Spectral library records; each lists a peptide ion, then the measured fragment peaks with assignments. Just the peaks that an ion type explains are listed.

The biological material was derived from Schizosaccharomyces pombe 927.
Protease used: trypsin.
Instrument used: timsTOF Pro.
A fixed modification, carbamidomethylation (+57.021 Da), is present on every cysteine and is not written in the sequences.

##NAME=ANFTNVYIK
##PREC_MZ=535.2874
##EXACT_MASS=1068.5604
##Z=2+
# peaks
(884.488, 0.883) = y7; (867.465, 0.125) = y7-NH3; (737.419, 1.000) = y6; (719.411, 0.111) = y6-H2O; (647.312, 0.078) = b6; (636.376, 0.822) = y5
(522.332, 0.147) = y4; (478.229, 0.093) = int TNVY; (434.234, 0.131) = y7-NH3++; (423.258, 0.381) = y3; (377.182, 0.449) = int NVY; (363.168, 0.166) = int NFT
(345.156, 0.247) = int NFT-H2O; (315.164, 0.355) = int TNV
Match probability: 0.99

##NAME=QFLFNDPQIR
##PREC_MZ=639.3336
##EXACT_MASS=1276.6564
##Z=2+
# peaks
(1002.542, 0.237) = y8; (889.454, 0.247) = y7; (872.422, 0.072) = y7-NH3; (747.338, 0.104) = b6-H2O; (742.385, 0.448) = y6; (630.327, 0.392) = precursor-H2O++
(628.337, 0.153) = y5; (513.314, 1.000) = y4; (495.306, 0.040) = y4-H2O; (455.191, 0.033) = int NDPQ; (389.214, 0.062) = b3; (377.143, 0.046) = int FND
(372.187, 0.041) = b3-NH3; (276.134, 0.063) = b2; (258.126, 0.045) = b2-H2O; (248.137, 0.049) = a2
Match probability: 0.99

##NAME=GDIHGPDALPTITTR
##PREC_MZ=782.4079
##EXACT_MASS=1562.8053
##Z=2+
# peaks
(1563.810, 1.000) = precursor; (1391.773, 0.190) = y13; (1141.628, 0.153) = y11; (872.523, 0.165) = y8; (763.350, 0.061) = b8; (688.405, 0.112) = y6
(671.370, 0.068) = y6-NH3; (639.843, 0.298) = y12++; (480.221, 0.082) = b5; (423.200, 0.070) = b4; (395.206, 0.100) = a4
Match probability: 0.99